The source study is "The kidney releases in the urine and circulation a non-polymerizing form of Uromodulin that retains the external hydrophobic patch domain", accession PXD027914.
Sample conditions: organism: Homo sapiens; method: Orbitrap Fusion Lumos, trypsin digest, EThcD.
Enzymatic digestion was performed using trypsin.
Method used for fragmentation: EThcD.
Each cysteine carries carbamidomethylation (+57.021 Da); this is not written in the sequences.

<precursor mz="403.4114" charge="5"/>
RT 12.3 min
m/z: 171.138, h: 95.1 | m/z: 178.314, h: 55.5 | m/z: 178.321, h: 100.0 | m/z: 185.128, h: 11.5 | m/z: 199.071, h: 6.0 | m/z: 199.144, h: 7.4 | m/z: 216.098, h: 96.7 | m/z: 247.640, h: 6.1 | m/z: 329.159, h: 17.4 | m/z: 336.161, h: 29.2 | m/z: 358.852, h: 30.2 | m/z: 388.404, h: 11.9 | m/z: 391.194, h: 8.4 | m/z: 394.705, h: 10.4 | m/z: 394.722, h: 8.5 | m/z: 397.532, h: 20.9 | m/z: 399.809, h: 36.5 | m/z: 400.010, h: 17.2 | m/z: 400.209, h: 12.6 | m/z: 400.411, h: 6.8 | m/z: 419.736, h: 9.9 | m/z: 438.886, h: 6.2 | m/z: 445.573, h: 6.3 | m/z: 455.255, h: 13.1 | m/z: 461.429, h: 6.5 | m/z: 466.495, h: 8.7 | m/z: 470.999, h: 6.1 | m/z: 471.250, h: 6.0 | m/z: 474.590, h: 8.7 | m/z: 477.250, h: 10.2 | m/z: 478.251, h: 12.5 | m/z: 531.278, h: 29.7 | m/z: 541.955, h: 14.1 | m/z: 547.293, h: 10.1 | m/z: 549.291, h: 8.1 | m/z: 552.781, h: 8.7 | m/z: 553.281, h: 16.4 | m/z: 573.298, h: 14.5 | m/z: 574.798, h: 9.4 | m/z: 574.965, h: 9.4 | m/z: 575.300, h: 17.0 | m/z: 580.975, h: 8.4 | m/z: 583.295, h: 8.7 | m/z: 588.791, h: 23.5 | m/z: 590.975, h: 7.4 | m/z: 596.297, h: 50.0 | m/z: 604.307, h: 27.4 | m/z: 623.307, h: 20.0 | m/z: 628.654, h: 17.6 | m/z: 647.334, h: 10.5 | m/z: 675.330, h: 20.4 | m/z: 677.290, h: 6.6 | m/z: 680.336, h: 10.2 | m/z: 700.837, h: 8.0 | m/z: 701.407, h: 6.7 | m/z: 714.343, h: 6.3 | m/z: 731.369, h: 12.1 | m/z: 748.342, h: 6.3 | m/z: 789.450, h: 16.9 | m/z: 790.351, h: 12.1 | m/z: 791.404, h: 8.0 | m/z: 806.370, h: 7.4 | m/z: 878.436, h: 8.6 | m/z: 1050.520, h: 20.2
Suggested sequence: GGGTTFAARPQDHSQKLNK, 99%
Chemical formula: C85H137N29O28
Theoretical neutral mass: 2012.0188 Da
Error: +0.9 ppm
Matched intensity: 32%
Bond coverage: 11 of 18
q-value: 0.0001
Precursor neutral mass: 2012.021 Da
Order not fixed by the main ion series: G2-T4, F6-A7, R9-P10, Q15-N18
Marked peaks: 549.291 = y9(2+), 474.590 = y12(3+), 547.293 = y14(3+), 580.975 = y15(3+), 701.407 = z6, 419.736 = z7(2+), 477.250 = z8(2+), 445.573 = z11(3+), 541.955 = z14(3+), 647.334 = z18(3+), 391.194 = c5, 680.336 = c8, 531.278 = c11(2+), 588.791 = c12(2+), 700.837 = c14(2+), 628.654 = c18(3+), 399.809 = precursor-H2O(5+), 400.010 = precursor-NH3(5+), 216.098 = int GGT, 400.209 = precursor-NH3(5+) iso1, 400.411 = precursor-NH3(5+) iso2